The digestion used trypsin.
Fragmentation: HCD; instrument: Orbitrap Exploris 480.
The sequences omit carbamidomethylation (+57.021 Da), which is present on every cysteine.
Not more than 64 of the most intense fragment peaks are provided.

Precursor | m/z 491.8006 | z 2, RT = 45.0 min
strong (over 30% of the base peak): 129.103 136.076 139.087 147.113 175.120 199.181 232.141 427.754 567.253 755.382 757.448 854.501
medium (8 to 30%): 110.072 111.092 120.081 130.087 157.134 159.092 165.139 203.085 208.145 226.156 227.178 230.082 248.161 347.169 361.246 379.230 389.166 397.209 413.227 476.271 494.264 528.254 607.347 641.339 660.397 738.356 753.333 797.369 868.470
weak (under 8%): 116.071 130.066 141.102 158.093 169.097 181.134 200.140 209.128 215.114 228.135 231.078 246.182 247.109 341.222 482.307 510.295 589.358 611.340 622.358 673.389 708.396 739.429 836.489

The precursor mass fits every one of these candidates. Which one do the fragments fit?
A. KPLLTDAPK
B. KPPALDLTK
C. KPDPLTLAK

B, i.e. KPPALDLTK. Counting the matched b and y ions gives 8 for A, 13 for B and 7 for C.

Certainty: confident
Peak identities: 129.10: y1-H2O | 130.09: y1-NH3 | 147.11: y1 | 208.15: b2-H2O | 209.13: b2-NH3 | 226.16: b2 | 248.16: y2 | 361.25: y3 | 379.23: y7++ | 397.21: internal PALD | 427.75: y8++ | 476.27: y4 | 494.26: internal PPALD | 510.30: internal PALDL | 589.36: y5 | 607.35: internal PPALDL | 611.34: internal PALDLT | 622.36: b6 | 660.40: y6 | 757.45: y7 | 836.49: b8 | 854.50: y8
Probable co-eluting peptide: LINLDTHR/2 at m/z 491.28, with 175.12: y1 | 227.18: b2 | 341.22: b3 | 413.23: y3 | 528.25: y4 | 641.34: y5 | 755.38: y6 | 868.47: y7